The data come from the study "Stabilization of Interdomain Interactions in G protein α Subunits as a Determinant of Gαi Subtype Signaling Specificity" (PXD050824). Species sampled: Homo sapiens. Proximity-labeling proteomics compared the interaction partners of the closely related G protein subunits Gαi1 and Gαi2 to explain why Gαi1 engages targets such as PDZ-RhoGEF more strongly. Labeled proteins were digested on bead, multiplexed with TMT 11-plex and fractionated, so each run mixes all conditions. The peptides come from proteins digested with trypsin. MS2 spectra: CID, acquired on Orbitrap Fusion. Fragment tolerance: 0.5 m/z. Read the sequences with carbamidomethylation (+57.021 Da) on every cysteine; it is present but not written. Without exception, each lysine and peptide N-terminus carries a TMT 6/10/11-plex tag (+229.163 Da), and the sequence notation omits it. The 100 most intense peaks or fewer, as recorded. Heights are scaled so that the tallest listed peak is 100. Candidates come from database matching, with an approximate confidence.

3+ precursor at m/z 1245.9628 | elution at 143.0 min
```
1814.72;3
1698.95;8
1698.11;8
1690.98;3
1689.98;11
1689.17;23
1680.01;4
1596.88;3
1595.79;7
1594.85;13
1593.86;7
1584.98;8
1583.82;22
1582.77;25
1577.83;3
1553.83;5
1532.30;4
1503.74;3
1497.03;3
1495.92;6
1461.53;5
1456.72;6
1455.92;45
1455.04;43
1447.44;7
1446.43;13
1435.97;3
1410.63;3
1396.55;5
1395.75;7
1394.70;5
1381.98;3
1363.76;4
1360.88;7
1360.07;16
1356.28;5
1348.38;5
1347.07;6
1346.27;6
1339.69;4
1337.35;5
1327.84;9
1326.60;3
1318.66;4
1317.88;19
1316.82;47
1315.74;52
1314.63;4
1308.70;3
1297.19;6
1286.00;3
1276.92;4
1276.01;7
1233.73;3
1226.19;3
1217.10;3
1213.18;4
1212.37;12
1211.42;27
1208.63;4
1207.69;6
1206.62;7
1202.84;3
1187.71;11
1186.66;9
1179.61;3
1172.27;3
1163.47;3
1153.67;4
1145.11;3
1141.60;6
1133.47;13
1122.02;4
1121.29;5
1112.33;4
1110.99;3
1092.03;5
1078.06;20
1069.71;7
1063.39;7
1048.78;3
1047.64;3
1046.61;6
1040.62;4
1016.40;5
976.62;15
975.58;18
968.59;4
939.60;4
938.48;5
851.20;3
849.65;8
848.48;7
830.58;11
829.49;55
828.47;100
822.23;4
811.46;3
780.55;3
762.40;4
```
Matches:
- EPSFASPAGLEPGLPSDVLFTSTCAFPSSTLPAR, probable
PTMs: only the fixed ones | Formula: C165[13C]4H260N39[15N]O53S | Calculated mass: 3734.8705 Da | Explained intensity: 44% | Backbone bonds with an ion: 9 of 33 | Protein: Signal-induced proliferation-associated 1-like protein 3 (SIPA1L3, O60292) | Protein's organism: Homo sapiens | Precursor neutral mass: 3734.867 Da | Order not shown by the fragments: E1-S6, P7-L10, P12-L14, S16-T23, P27-R34
Labelled peaks: y8 at 828.47, y9 at 975.58, y10 at 1046.61, y11 at 1206.62, y23++ at 1211.42, b6 at 848.48, b10 at 1186.66, b11 at 1315.74, b14 at 1582.77, b15 at 1680.01, b26++ at 1455.04, y8-NH3 at 811.46, y8 M+1 at 829.49, y11 M+1 at 1207.69, b11 M+1 at 1316.82, b14 M+1 at 1583.82